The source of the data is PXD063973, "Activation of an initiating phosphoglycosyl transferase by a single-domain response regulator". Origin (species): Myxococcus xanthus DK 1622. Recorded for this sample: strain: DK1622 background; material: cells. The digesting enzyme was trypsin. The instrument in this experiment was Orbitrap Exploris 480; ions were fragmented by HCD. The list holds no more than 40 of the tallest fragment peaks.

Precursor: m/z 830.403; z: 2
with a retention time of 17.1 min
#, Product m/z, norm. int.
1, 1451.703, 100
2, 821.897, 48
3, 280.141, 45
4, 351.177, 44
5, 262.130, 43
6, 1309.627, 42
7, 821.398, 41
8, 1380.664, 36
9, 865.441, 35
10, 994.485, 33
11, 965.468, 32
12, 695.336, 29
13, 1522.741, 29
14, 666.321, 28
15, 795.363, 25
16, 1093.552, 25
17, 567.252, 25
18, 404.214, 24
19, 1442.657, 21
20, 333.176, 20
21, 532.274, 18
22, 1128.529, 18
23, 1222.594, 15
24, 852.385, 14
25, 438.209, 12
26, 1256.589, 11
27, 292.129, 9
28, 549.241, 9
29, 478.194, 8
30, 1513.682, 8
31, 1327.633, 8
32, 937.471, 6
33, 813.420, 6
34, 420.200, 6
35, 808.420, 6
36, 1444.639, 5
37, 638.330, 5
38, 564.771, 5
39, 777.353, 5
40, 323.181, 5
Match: HAAASEVEGLYQADAK, 99%
PTMs: none
Bonds covered: 15 of 15
Protein: Acetyl-CoA carboxylase, biotin carboxylase (accC, Q1DG58)
Residues the ladder does not order: none
Peak assignments:
1451.703	y14
821.897	p-18(2+) iso1
280.141	b3
351.177	b4
262.130	b3-18
1309.627	y12
821.398	p-18(2+)
1380.664	y13
865.441	y8
994.485	y9
965.468	b10
695.336	y6
1522.741	y15
666.321	b7
795.363	b8
1093.552	y10
567.252	b6
404.214	y4
1442.657	b14
333.176	y3
532.274	y5
1128.529	b11
1222.594	y11
852.385	b9
438.209	b5
1256.589	b12
292.129	int(YQ)
549.241	b6-18
478.194	int(YQAD)
1513.682	b15
1327.633	b13
937.471	a10
420.200	b5-18
808.420	y7
638.330	a7
564.771	b11(2+)
777.353	b8-18
323.181	a4